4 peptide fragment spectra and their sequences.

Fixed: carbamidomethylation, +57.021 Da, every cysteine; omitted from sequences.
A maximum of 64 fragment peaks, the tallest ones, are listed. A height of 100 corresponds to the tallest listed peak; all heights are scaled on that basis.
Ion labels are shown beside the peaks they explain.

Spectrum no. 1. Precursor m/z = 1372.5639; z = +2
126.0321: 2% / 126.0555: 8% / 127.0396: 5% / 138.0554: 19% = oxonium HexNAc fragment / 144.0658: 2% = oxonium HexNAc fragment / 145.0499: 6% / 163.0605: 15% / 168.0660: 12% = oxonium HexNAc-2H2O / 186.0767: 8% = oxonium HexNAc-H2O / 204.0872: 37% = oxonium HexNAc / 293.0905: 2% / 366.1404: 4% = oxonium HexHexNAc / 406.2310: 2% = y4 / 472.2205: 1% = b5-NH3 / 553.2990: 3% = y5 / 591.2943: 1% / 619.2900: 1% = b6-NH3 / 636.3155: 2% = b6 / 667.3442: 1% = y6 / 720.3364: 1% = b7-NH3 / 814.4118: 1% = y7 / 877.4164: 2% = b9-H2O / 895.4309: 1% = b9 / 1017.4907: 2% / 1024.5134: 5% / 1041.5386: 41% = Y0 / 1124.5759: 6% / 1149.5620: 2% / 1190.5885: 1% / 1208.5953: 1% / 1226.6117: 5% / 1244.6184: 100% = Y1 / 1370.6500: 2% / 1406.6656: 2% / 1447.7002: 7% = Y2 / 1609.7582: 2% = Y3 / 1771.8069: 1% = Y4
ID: AGVFN(HexNAc2Hex8)FTSAK
Certainty: probable
Modifications: an N-glycan of composition HexNAc2Hex8 on N5; Backbone bonds with an ion: 5 of 9; Measured neutral mass: 2743.113 Da

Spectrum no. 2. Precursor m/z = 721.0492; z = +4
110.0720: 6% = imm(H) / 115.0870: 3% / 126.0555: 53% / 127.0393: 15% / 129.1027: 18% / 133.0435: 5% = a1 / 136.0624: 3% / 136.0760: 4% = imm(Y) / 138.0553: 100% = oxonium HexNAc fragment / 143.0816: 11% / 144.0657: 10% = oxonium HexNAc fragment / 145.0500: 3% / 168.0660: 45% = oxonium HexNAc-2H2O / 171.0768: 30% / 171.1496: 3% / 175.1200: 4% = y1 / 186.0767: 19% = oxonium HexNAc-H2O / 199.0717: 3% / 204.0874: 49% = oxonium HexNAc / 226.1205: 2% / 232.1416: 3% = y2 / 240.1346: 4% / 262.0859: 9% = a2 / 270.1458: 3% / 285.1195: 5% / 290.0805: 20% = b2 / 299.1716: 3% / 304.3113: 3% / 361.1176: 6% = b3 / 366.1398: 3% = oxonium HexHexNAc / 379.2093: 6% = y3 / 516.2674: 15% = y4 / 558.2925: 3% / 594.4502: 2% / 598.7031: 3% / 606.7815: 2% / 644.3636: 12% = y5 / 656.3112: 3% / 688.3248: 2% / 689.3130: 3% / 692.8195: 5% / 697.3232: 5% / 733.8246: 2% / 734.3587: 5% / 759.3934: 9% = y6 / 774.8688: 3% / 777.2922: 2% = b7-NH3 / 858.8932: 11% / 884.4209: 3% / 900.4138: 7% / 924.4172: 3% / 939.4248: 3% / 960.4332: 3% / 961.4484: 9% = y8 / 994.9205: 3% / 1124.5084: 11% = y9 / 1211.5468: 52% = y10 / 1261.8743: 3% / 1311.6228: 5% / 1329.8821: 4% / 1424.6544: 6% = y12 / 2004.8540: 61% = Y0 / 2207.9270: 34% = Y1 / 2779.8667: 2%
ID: CEAGYNVSYSDDKHFGR, glycosylated (about 876 Da of glycan, composition uncertain)
Certainty: probable
Measured neutral mass: 2880.168 Da

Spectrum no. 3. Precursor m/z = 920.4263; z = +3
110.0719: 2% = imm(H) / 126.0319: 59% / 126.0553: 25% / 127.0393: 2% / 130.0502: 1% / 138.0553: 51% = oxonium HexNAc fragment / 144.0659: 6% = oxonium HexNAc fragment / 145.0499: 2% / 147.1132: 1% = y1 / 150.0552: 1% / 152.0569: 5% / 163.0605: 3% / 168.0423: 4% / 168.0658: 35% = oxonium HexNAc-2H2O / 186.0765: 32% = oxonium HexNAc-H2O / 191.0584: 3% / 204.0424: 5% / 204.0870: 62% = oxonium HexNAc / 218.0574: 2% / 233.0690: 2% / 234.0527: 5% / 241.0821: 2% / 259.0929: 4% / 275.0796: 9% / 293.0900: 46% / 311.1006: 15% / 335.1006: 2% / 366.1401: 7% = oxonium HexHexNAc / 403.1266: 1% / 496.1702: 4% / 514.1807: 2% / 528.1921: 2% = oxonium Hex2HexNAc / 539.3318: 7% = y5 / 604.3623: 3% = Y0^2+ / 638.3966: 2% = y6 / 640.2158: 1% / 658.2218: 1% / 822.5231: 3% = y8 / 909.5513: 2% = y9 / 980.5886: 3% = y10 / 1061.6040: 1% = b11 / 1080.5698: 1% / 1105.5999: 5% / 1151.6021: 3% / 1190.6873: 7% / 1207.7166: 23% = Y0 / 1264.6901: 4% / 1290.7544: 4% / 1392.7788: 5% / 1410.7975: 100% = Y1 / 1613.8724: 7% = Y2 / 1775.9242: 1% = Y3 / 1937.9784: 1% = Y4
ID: INASALVHAALK with an N-glycan of about 1550 Da, composition not settled, taking the precursor as the M+2 isotope peak
Certainty: probable
Measured neutral mass: 2758.257 Da

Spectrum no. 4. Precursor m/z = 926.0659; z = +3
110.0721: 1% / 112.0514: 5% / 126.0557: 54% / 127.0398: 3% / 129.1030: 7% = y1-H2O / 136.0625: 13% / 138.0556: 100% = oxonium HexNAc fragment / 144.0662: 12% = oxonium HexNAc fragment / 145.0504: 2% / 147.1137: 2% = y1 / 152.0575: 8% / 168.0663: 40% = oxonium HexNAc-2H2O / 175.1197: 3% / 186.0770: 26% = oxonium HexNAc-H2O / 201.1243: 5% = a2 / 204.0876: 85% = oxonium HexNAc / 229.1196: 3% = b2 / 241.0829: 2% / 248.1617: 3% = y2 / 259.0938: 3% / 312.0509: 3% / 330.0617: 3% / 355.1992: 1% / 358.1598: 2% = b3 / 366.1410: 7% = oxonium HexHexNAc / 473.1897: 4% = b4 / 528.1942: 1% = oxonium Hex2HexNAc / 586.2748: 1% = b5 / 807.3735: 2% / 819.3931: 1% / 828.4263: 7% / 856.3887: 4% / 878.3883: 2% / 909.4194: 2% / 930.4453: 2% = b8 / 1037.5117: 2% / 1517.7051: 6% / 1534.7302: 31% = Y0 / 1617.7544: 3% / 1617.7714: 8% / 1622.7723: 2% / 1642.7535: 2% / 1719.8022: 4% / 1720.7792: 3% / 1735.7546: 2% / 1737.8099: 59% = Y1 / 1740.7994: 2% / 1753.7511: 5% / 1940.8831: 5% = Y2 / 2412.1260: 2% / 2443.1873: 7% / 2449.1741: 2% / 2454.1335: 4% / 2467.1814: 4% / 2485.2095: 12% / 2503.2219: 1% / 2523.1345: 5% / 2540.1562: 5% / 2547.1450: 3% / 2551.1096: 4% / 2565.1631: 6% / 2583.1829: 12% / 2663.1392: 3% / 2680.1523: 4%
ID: DLEDLDKTNNETK, glycosylated (about 1241 Da of glycan, composition uncertain)
Certainty: probable
Measured neutral mass: 2775.176 Da

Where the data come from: The sample was prepared from Exaiptasia diaphana. Protease: trypsin. The peak lists were processed by MaxQuant, which moves fragments of known charge to their 1+ m/z.